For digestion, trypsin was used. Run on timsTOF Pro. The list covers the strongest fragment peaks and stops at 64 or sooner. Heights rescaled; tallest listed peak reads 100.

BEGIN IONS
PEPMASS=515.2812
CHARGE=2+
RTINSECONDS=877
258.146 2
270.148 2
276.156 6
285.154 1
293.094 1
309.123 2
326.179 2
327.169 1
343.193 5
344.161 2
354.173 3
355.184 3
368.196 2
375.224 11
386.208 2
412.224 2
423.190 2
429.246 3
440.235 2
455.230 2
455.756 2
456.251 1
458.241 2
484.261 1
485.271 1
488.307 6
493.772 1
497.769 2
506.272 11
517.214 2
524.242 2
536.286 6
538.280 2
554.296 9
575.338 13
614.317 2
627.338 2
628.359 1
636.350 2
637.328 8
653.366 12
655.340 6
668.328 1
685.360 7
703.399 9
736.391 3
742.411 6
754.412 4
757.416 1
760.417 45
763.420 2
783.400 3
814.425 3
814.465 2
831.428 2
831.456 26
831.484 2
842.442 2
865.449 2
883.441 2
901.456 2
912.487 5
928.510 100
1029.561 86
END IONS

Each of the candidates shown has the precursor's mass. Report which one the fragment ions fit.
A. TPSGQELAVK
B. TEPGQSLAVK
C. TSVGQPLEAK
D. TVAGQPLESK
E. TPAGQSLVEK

Answer: E

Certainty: confident, 99%
Fragment matches:
y2-H2O: 258.146
b3: 270.148
y2: 276.156
b4: 327.169
y6-H2O^2+: 343.193
y3: 375.224
b5: 455.230
y9-H2O^2+: 455.756
y9-NH3^2+: 456.251
y4: 488.307
parent-H2O^2+: 506.272
b6-H2O: 524.242
int(PAGQSL): 554.296
y5: 575.338
b7-H2O: 637.328
b7: 655.340
y6: 703.399
b8-H2O: 736.391
y7-H2O: 742.411
b8: 754.412
y7: 760.417
y8-NH3: 814.425
y8: 831.456
b9-H2O: 865.449
b9: 883.441
y9: 928.510
parent: 1029.561